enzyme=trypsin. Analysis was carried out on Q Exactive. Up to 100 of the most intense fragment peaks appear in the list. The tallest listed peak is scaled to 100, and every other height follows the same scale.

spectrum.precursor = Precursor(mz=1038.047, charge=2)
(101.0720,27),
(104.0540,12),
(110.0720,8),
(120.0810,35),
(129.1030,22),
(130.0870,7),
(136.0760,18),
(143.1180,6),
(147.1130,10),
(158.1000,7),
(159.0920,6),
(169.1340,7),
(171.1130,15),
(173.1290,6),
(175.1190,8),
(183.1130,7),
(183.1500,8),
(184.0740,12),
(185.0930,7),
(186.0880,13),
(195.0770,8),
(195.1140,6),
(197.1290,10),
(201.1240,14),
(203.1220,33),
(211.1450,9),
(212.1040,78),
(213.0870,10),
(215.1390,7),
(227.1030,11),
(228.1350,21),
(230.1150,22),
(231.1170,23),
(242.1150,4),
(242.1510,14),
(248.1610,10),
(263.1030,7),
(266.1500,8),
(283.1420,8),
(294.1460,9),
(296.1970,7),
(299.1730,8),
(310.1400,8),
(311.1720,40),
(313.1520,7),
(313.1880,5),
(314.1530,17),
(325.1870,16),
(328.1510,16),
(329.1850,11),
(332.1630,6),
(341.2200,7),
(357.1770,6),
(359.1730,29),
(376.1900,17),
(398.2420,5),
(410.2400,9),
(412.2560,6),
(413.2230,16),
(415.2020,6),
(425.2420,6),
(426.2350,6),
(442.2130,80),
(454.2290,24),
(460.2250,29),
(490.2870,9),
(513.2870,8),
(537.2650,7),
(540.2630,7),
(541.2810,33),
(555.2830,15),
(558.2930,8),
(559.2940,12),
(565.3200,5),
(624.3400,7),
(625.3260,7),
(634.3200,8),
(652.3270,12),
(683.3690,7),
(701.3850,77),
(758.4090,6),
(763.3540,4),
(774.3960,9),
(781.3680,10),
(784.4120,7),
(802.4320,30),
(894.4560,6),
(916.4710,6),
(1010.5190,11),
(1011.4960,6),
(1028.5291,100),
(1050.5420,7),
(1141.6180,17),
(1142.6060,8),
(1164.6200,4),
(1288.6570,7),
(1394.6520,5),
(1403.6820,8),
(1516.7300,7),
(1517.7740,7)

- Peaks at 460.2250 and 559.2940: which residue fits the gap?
  The difference is 99.0690, which corresponds to valine (V), residue mass 99.0684.

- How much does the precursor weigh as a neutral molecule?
  First m/z − 1.00728, then × 2: 2074.079 Da.

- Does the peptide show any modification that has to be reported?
  Nope.

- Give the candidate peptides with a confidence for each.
  MVQTVIDFLPETPNLETK (confidence 0.90)

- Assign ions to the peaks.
  1028.5291 → y9
442.2130 → b4-18
212.1040 → int PN
701.3850 → y6
311.1720 → int VQT-18
120.0810 → imm F
203.1220 → a2
541.2810 → b5-18
802.4320 → y7
460.2250 → b4
359.1730 → b3
101.0720 → imm Q
454.2290 → int PNLE
231.1170 → b2
129.1030 → y1-18
230.1150 → int QT
228.1350 → int VQ
376.1900 → int IDF
1141.6180 → y10
325.1870 → int PNL
328.1510 → int PET
201.1240 → int TV
559.2940 → b5
652.3270 → int PETPNL
104.0540 → imm M
329.1850 → int VQT
1010.5190 → y9-18
227.1030 → int PE
147.1130 → y1
248.1610 → y2
211.1450 → int LP
490.2870 → y4
310.1400 → int PET-18
183.1500 → int LP-28
263.1030 → int DF
683.3690 → y6-18
313.1520 → int TPN
784.4120 → y7-18
130.0870 → y1-17
183.1130 → int TV-18
173.1290 → int TV-28
426.2350 → int TPNL
1011.4960 → y9-17
357.1770 → int NLE
916.4710 → b8-18

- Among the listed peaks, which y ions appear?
  y1, y2, y4, y6, y7, y9 and y10.

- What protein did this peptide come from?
  26S proteasome non-ATPase regulatory subunit 12 (rpn-5, Q7SH78), residues 95 to 112.

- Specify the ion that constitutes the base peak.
  The m/z 1028.5291 peak is y9, meaning the last 9 residues (PETPNLETK), charge 1+.

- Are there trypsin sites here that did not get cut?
  None present.